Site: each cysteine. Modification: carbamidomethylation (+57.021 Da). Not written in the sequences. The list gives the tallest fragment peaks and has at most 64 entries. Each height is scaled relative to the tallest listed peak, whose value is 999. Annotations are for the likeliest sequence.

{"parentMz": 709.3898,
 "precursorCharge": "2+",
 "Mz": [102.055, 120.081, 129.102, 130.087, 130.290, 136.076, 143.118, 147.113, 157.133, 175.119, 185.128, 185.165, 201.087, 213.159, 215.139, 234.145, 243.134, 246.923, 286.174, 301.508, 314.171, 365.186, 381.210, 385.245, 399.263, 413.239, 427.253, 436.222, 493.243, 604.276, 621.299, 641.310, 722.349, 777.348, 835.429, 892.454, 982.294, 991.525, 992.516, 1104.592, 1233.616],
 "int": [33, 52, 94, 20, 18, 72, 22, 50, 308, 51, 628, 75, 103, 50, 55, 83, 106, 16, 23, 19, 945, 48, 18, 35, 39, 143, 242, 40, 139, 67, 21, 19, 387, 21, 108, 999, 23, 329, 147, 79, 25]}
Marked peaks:
y(1) +K	147.11
y(2) +S	234.15
y(3) +M	365.19
y(4) +A	436.22
y(5) +G	493.24
y(6) +Q	621.30
y(7) +T	722.35
y(8) +I	835.43
y(9) +G	892.45
y(10) +V	991.53
y(11) +L	1104.59
b(2) +IA	185.13
b(3) +E	314.17
b(4) +L	427.25
y(1)-H2O	129.10
y(1)-NH3	130.09
y(6)-NH3	604.28
a(2)	157.13
a(3)	286.17
a(4)	399.26
int LV-CO	185.17
int AE	201.09
int LV	213.16
int IT	215.14
int EL	243.13
int AELV	413.24
immonium E	102.06
Ranked matches:
1. IAELVGITQGAMSK: confident
PTMs: none
Chemical formula: C61H108N16O20S
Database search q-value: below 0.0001
Species: Nitrososphaera viennensis
Residues whose order the peaks leave open: I1-A2

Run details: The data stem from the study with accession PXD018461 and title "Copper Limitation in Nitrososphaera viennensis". This one is from Nitrososphaera viennensis EN76. Recorded for this sample: strain: EN76; material: cells; treatment: copper limitation (TETA chelator); time: 13 days; extract: TRIzol protein extract. Proteins were proteolysed with trypsin. The measurements were made on Q Exactive Plus. Fragments with a clear isotope pattern were recalculated as singly charged ions.